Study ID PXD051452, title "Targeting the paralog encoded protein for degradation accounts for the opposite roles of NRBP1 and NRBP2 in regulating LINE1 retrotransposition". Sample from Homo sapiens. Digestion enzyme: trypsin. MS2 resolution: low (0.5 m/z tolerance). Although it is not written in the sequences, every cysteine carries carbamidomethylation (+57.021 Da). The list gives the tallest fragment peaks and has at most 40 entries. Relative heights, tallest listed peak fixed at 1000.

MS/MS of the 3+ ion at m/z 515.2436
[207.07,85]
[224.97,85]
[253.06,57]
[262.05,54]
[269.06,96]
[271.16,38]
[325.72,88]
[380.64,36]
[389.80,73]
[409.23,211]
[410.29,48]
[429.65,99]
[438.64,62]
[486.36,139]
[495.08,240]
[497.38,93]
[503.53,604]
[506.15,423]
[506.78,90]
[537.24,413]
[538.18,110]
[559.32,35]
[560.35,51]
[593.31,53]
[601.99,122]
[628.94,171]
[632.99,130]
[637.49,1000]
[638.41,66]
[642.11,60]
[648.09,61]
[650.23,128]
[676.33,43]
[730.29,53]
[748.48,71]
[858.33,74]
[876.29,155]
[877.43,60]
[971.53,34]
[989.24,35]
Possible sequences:
1. (+42.01)-EVAGHTEQLQM(+15.99)SR, 75%
2. something else, 25%
Neutral mass: 1542.709 Da
Ion assignments: y2 (262.05); y3 (409.23); y4 (537.24); y5 (650.23); y5^2 (325.72); y6^2 (389.80); y10^2 (601.99); y11^2 (637.49); b2 (271.16); b11^2 (642.11); b2-H2O (253.06); b10-H2O^2 (559.32); b11-H2O^2 (632.99); b12-H2O^2 (676.33); y4^2 or b5^2 (269.06); y3 isotope (410.29); y4 isotope (538.18)